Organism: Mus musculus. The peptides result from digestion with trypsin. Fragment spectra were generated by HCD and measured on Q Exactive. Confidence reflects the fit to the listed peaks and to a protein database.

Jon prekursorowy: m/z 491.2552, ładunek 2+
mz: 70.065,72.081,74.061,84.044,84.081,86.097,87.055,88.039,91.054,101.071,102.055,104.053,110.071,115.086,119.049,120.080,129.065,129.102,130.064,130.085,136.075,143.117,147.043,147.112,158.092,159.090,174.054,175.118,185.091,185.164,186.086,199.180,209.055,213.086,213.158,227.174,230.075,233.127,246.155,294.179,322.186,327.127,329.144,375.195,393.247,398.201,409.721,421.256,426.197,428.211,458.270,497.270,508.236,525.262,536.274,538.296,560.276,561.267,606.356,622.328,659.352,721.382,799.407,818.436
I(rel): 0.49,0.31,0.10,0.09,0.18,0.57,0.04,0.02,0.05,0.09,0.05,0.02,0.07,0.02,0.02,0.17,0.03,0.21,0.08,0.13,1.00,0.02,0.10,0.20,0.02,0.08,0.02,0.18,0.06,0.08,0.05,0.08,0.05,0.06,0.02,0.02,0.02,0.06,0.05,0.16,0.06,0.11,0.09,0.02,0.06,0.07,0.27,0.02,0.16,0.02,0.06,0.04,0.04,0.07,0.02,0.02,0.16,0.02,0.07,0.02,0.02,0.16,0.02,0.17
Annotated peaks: {"147.112": "y1", "294.179": "y2", "393.247": "y3", "606.356": "y5", "721.382": "y6", "818.436": "y7", "409.721": "y7++", "129.102": "y1-H2O", "130.085": "y1-NH3", "233.127": "a2", "185.091": "int PD-CO", "213.086": "int PD", "230.075": "int DN", "327.127": "int PDN", "329.144": "int DNV", "426.197": "int PDNV", "428.211": "int DNVV", "525.262": "int PDNVV", "70.065": "imm. P", "72.081": "imm. V", "84.081": "imm. K-NH3", "87.055": "imm. N", "88.039": "imm. D", "120.080": "imm. F", "136.075": "imm. Y"}
Peptide candidates:
- YPDNVVFK - almost certain, 99%
Mods: none
Chemical formula: C47H68N10O13
Calculated monoisotopic mass: 980.4967 Da
Precursor error: -0.9 ppm
Bonds covered: 6 of 7
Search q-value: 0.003
Precursor neutral mass: 980.496 Da
Residues whose order the peaks leave open: N4-V5